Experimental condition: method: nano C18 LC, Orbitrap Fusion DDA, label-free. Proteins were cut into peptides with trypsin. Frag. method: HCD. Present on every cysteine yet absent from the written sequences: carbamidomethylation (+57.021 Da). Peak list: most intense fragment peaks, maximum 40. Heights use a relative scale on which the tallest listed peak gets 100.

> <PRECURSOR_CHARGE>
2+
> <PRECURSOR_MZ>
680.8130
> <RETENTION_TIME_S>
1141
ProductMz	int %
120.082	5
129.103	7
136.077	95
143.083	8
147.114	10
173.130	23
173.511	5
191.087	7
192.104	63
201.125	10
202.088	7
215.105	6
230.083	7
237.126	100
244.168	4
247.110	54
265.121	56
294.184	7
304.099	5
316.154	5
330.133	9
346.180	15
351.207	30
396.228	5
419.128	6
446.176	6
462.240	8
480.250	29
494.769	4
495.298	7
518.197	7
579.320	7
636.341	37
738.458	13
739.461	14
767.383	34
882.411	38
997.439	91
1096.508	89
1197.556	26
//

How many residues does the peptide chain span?
A total of 12 residues.

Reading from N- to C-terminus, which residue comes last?
It is lysine (K).

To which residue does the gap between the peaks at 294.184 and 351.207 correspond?
Gap 57.023: glycine (G), residue mass 57.021.

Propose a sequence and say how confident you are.
YTVDDMGVEGFK
Estimated confidence: almost certain, 99%

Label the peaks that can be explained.
  120.082 F immonium
  129.103 y1-H2O
  136.077 Y immonium
  147.114 y1
  173.130 internal TV-CO
  201.125 internal TV
  215.105 internal VD
  237.126 a2
  247.110 b2-H2O
  265.121 b2
  294.184 y2
  304.099 internal DMG
  316.154 internal TVD
  330.133 internal VDD
  346.180 b3-H2O
  351.207 y3
  419.128 internal DDMG
  462.240 y4-H2O
  480.250 y4
  579.320 y5
  636.341 y6
  767.383 y7
  882.411 y8
  997.439 y9
  1096.508 y10
  1197.556 y11